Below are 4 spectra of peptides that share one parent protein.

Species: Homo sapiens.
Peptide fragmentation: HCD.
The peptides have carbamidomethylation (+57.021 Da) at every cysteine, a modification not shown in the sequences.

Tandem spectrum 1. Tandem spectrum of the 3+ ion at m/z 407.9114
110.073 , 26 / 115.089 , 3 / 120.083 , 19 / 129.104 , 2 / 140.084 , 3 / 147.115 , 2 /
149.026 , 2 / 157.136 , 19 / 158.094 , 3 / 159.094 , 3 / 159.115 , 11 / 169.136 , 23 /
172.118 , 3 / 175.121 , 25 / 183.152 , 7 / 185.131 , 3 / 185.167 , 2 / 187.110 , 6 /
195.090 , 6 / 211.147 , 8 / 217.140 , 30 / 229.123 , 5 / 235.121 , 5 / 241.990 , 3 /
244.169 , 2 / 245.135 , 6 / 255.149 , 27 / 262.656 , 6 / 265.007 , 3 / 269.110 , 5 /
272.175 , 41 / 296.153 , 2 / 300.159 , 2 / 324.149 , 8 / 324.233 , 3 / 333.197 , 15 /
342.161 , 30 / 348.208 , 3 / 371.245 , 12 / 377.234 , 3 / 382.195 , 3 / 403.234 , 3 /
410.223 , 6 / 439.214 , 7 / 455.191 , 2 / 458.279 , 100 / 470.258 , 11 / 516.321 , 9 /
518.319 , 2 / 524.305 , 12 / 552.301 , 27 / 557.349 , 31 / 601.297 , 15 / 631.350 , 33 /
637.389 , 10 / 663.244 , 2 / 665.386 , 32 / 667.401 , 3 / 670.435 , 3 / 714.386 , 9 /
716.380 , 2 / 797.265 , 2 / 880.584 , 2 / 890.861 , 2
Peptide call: FGHPLLVSVPR (confidence 99%)
Annotated peaks:
458.279	y4
272.175	y2
665.386	b6
557.349	y5
342.161	b3
255.149	y2-NH3
552.301	b5
110.073	imm H
175.121	y1
120.083	imm F
333.197	b6^2+
524.305	b10^2+
371.245	y3
159.115	int VS-CO
637.389	a6
324.149	b3-H2O
211.147	int PL
183.152	int PL-CO
439.214	b4
195.090	int GH
187.110	int VS
235.121	int HP
670.435	y6
324.233	int PLL
158.094	y1-NH3
348.208	int HPL

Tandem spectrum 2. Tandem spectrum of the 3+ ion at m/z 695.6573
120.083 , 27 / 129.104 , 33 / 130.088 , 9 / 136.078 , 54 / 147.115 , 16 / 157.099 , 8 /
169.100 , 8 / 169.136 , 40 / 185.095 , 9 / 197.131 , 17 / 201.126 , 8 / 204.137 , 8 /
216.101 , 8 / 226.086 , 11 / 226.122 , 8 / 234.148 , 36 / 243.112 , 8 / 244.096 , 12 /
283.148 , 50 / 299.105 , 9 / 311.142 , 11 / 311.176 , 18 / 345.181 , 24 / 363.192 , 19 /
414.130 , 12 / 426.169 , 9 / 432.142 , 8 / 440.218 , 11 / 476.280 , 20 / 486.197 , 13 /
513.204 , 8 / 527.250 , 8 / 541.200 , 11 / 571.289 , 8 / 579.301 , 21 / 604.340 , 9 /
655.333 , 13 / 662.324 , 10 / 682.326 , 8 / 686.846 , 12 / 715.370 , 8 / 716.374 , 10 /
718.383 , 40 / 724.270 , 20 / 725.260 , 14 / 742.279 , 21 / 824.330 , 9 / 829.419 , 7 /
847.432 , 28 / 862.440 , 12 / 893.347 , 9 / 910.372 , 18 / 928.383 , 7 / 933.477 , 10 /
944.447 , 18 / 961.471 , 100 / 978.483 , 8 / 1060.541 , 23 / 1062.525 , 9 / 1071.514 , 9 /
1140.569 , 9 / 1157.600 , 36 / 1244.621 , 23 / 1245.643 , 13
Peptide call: YFDDNSVSPVNENQIESK (confidence 99%)
Annotated peaks:
961.471	y8
136.078	imm Y
283.148	a2
169.136	int PV-CO
718.383	y6
234.148	y2
1157.600	y10
129.104	y1-H2O
847.432	y7
120.083	imm F
345.181	y3-H2O
1060.541	y9
1244.621	y11
579.301	y10^2+
742.279	b6
724.270	b6-H2O
476.280	y4
363.192	y3
944.447	y8-NH3
311.176	int PVN
910.372	b8-H2O
197.131	int PV
147.115	y1
725.260	b6-NH3
486.197	int NENQ
244.096	int NE
541.200	b4
440.218	int PVNE
226.086	int NE-H2O
311.142	b2
130.088	y1-NH3
824.330	b7-NH3
185.095	int SP
604.340	y5
426.169	b3
1140.569	y10-NH3
513.204	a4
243.112	int NQ
682.326	int PVNENQ
432.142	int DDNS
216.101	int NE-CO
157.099	int SP-CO
928.383	b8
829.419	y7-H2O

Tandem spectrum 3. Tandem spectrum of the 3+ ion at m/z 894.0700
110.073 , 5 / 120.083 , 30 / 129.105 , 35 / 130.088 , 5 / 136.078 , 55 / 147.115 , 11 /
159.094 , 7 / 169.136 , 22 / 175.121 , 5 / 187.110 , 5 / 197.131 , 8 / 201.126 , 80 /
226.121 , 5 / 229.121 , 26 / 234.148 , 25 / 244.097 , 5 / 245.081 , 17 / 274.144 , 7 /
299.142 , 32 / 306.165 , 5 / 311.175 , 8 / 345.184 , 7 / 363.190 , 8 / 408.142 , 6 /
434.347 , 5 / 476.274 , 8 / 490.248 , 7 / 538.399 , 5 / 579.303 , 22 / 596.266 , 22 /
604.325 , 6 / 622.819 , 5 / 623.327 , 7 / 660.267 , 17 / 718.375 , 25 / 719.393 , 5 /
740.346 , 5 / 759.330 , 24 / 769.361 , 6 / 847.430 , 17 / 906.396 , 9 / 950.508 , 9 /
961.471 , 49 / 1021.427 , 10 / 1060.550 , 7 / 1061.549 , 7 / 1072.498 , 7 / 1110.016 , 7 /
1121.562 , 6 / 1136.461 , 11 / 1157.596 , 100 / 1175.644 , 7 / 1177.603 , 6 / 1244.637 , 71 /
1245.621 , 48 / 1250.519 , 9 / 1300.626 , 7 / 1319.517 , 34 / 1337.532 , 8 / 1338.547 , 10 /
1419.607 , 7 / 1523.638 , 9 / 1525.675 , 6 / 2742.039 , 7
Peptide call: SGQWHYFDDNSVSPVNENQIESK (confidence 90%)
Annotated peaks:
1157.596	y10
1244.637	y11
136.078	imm Y
961.471	y8
129.105	y1-H2O
1319.517	b11-H2O
120.083	imm F
718.375	y6
234.148	y2
759.330	b6
596.266	b5
169.136	int PV-CO
579.303	y10^2+
660.267	b11-H2O^2+
847.430	y7
147.115	y1
1136.461	b9
1021.427	b8
1250.519	b10
1523.638	b13
906.396	b7
1337.532	b11
197.131	int PV
363.190	y3
476.274	y4
311.175	int PVN
345.184	y3-H2O
1061.549	y9 isotope
274.144	int SVS
1060.550	y9
159.094	imm W
622.819	y11^2+
187.110	int SV
244.097	int NE
130.088	y1-NH3
110.073	imm H

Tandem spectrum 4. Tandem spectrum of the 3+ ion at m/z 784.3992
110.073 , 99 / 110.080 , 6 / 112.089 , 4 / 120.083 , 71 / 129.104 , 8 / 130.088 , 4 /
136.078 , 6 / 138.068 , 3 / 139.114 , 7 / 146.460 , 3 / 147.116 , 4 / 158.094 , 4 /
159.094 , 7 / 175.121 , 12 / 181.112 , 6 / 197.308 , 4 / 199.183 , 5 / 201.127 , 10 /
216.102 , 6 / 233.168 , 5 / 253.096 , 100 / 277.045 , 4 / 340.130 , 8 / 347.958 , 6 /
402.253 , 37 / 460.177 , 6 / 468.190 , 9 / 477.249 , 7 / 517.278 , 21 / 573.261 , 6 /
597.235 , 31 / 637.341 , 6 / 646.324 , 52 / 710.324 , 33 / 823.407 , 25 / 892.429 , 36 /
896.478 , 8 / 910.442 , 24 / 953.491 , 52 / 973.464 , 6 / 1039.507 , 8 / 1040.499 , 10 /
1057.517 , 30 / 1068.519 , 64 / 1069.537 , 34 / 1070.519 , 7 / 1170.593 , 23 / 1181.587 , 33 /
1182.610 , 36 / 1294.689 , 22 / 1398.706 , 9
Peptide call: HDSQELLSFLLDGLHEDLNR (confidence 99%)
Annotated peaks:
253.096	b2
110.073	imm H
120.083	imm F
1068.519	y9
953.491	y8
646.324	y5
402.253	y3
892.429	b8-H2O
710.324	b6
597.235	b5
1057.517	b9
823.407	b7
910.442	b8
1170.593	b10
1294.689	y11
517.278	y4
175.121	y1
201.127	int LS
1398.706	b12
468.190	b4
896.478	y7
1039.507	b9-H2O
340.130	b3
477.249	y8^2+
216.102	int SQ
460.177	int DSQE
158.094	y1-NH3
112.089	imm R-NH3

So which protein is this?
Ubiquitin carboxyl-terminal hydrolase 11 (USP11, P51784).

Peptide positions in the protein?
HDSQELLSFLLDGLHEDLNR (399-418), FGHPLLVSVPR (613-623), SGQWHYFDDNSVSPVNENQIESK (898-920), YFDDNSVSPVNENQIESK (903-920).

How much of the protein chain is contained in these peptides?
Coverage: 54 of 963 residues, 6%.